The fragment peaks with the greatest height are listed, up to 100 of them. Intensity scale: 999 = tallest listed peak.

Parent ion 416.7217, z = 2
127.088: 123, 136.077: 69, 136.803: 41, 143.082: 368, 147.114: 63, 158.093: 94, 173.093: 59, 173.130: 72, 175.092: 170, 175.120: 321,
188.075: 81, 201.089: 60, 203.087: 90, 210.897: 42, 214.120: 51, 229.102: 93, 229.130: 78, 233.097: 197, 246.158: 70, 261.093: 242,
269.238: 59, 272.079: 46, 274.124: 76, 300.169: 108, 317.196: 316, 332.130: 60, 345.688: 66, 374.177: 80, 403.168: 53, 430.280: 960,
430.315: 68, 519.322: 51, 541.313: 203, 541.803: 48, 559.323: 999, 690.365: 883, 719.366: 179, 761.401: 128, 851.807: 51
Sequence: AAMELAAR 0.99
Elemental formula: C34H61N11O11S
Theoretical neutral mass: 831.4273 Da
Matched intensity: 82%
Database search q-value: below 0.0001
Protein: Inner centromere protein A isoform X1 (LOC113502905, A0A7E5WIE1)
Species: Trichoplusia ni
Order not shown by the fragments: none
Labelled peaks: 175.120 [y1] | 246.158 [y2] | 317.196 [y3] | 430.280 [y4] | 559.323 [y5] | 690.365 [y6] | 345.688 [y6^2+] | 761.401 [y7] | 143.082 [b2] | 274.124 [b3] | 403.168 [b4] | 158.093 [y1-17] | 229.130 [y2-17] | 300.169 [y3-17] | 541.313 [y5-18] | 175.092 [internal-AM-28] | 203.087 [internal-AM] | 233.097 [internal-ME-28] | 261.093 [internal-ME] | 332.130 [internal-AME] | 374.177 [internal-MEL]

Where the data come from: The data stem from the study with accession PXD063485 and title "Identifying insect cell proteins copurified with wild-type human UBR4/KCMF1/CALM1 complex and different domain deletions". Organism: Trichoplusia ni. The proteins were cleaved with trypsin. The instrument in this experiment was Orbitrap Exploris 480; ions were fragmented by HCD.